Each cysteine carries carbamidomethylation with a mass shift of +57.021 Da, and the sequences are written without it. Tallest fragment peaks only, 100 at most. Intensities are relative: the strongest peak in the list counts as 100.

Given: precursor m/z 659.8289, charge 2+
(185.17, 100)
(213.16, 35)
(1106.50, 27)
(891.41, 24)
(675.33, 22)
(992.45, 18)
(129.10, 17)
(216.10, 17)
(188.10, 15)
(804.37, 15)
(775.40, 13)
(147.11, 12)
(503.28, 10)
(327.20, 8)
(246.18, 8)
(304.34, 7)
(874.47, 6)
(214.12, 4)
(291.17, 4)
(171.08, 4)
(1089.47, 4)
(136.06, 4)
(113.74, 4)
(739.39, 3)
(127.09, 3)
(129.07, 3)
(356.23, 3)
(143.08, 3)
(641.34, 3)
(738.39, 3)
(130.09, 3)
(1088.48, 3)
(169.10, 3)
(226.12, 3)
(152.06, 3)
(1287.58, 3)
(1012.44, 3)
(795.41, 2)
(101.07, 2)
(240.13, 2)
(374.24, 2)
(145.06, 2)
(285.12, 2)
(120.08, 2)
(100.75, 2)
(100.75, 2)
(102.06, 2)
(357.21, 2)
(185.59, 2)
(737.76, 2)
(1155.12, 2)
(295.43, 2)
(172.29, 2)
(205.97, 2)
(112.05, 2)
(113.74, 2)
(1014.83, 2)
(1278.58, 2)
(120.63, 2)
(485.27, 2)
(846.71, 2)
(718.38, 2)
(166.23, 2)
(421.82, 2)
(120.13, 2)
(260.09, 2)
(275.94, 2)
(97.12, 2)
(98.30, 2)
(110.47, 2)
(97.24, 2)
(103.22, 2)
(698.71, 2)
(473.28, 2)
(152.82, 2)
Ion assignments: 147.11 = y1, 246.18 = y2, 374.24 = y3, 503.28 = y4, 675.33 = y6, 804.37 = y7, 891.41 = y8, 992.45 = y9, 1106.50 = y10, 213.16 = b2, 327.20 = b3, 129.10 = y1-H2O, 130.09 = y1-NH3, 356.23 = y3-H2O, 357.21 = y3-NH3, 485.27 = y4-H2O, 1088.48 = y10-H2O, 1089.47 = y10-NH3, 185.17 = a2, 188.10 = internal-NT-CO, 214.12 = internal-VN, 216.10 = internal-NT, 101.07 = imm Q, 102.06 = imm E
Sequences that fit: {"LVNTSEGDEQVK": "99%"}
Elemental formula: C54H91N15O23
Precursor error: +1.5 ppm
Share of listed intensity explained: 72%
Bond coverage: 9 of 11
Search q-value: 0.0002
Order not shown by the fragments: L1-V2, G7-D8

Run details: Enzymatic digestion was performed using trypsin. The measurements were made on Q Exactive.